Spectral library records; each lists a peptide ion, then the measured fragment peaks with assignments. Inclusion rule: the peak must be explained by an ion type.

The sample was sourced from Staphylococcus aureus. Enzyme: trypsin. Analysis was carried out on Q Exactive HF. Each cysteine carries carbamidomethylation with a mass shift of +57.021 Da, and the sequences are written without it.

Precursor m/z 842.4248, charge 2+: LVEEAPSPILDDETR
157.097 49 PS-CO internal
167.082 25 PS-H2O internal
175.119 95 y1
183.149 70 PI-CO internal
185.092 46 PS internal
185.165 397 a2
201.087 72 EA internal
201.123 39 VE-CO internal
211.144 50 PI internal
213.087 26 ET-H2O internal
213.160 283 b2
229.118 113 VE internal
231.098 45 ET internal
241.082 88 EE-H2O internal
259.092 173 EE internal
276.167 158 y2
312.119 135 EEA-H2O internal
324.192 19 b3-H2O
330.129 226 EEA internal
342.202 104 b3
358.161 79 VEE internal
395.229 42 PSPI internal
405.209 164 y3
429.198 63 VEEA internal
439.255 28 PILD internal
443.250 25 a4
471.245 76 b4
479.746 75 y8 2+
508.314 19 PSPIL internal
520.236 242 y4
635.263 81 y5
748.347 142 y6
861.431 37 y7
958.484 240 y8
1045.516 103 y9
1124.557 54 y10-H2O
1142.569 999 y10
1213.606 161 y11
1324.637 25 y12-H2O
1342.648 64 y12
1453.674 19 y13-H2O
1471.691 63 y13
Confidence in the match: 99%

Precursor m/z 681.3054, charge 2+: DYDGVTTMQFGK
101.071 155 imm. Q
104.053 52 imm. M
120.081 287 imm. F
129.102 150 y1-H2O
130.086 67 y1-NH3
136.076 319 imm. Y
147.113 108 y1
157.097 24 GV internal
183.113 51 VT-H2O internal
185.092 37 TT-H2O internal
186.124 34 y2-H2O
201.123 24 VT internal
203.103 31 TT internal
204.134 126 y2
251.103 999 a2
260.107 91 MQ internal
261.087 33 b2-H2O
272.124 39 DGV internal
276.134 26 QF internal
279.098 202 b2
336.119 27 YDG internal
347.172 47 y6-H2O 2+
351.203 230 y3
361.154 45 TMQ internal
376.114 28 b3-H2O
394.125 78 b3
451.146 64 b4
461.251 50 y4-H2O
462.201 31 TTMQ internal
462.236 106 y4-NH3
479.261 67 y4
610.302 77 y5
711.349 62 y6
812.397 146 y7
968.487 31 y9
1083.513 28 y10
Confidence in the match: 99%